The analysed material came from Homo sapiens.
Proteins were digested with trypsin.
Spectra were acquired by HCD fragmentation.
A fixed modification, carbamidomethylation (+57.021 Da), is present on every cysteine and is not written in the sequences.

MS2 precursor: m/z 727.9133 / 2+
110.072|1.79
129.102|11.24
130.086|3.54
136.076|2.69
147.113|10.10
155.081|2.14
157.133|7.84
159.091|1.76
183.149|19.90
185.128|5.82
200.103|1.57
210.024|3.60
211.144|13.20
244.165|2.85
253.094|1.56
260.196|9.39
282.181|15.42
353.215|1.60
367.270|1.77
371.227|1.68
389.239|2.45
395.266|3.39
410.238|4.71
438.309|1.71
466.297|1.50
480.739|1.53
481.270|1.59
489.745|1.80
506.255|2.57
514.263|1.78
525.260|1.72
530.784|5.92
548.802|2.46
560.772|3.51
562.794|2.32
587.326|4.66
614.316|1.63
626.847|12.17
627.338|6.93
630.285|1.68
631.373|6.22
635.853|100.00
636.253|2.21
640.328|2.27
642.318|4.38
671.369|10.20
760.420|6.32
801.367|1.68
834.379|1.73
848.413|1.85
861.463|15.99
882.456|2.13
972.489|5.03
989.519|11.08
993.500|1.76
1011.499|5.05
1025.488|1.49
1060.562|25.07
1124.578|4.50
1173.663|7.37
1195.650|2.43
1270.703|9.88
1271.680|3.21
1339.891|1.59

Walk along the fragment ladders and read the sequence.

Precursor at m/z 727.9133 and 2+, hence neutral mass 1453.812 Da.

From the C-terminus, the y series, with water plus one proton (19.018) as its origin:
y1 147.113: +128.095 = K
y2 260.196: +113.083 = L/I
y3 389.239: +129.043 = E
y ion 631.373: +242.134 = a gap that fits E + L/I, or K + N (order open)
y ion 760.420: +129.047 = E
y ion 861.463: +101.043 = T
y ion 989.519: +128.056 = Q
y ion 1060.562: +71.043 = A
y ion 1270.703: +210.141 = a gap that fits L/I + P (order open)
Taking the last y ion from MH+ leaves 184.12 = a gap that fits A + L/I (order open)

Here is the b series, read from the N-terminus and starting from a proton (1.007):
b2 185.128: +184.121 = a gap that fits A + L/I (order open)
b3 282.181: +97.053 = P
b4 395.266: +113.085 = L/I
b5 466.297: +71.031 = A

Together the steps give {184.121}PLAQTE{242.134}ELK, with each open stretch written as its mass. Read L as L or I.

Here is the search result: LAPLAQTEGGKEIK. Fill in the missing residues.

184.121 = LA (calculated 184.121)
242.134 = GGK (calculated 242.138)
Its calculated mass is 1453.814 Da, and the precursor gives 1453.812.

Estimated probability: 99%
Interpreted peaks:
129.10,y1-H2O
130.09,y1-NH3
147.11,y1
157.13,a2
183.15,int. PL-CO
185.13,b2
200.10,int. AQ
211.14,int. PL
260.20,y2
282.18,b3
367.27,a4
371.23,y3-H2O
389.24,y3
395.27,b4
410.24,int. PLAQ
438.31,a5
466.30,b5
530.78,y10^2+
587.33,y11^2+
626.85,y12-H2O^2+
627.34,y12-NH3^2+
631.37,y6
635.85,y12^2+
640.33,int. PLAQTE
671.37,y13^2+
760.42,y7
861.46,y8
972.49,y9-NH3
989.52,y9
1060.56,y10
1270.70,y12